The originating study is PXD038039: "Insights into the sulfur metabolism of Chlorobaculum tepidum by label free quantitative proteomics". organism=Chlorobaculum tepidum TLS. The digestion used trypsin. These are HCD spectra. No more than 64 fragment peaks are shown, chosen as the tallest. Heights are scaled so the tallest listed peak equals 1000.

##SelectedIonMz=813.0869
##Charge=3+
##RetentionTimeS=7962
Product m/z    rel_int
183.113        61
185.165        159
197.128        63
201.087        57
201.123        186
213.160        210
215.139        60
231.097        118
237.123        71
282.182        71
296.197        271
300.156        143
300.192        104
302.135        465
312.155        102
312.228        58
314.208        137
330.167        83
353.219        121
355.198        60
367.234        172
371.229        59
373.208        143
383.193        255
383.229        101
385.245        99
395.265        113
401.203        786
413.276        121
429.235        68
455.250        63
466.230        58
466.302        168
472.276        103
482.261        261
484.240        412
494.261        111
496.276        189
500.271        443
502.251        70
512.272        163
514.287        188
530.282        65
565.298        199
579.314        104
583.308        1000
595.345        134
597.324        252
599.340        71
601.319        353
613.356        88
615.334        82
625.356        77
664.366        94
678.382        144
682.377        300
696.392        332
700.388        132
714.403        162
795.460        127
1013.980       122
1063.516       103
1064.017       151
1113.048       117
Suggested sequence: VLVVNNNNGERFETYIIEGTR (tentative, 60%)
Observed mass: 2436.239 Da
Fragment assignments: y17²⁺ 1013.98, y18²⁺ 1063.52, y19²⁺ 1113.05, b2 213.16, b3 312.23, a2 185.17, y18²⁺+i 1064.02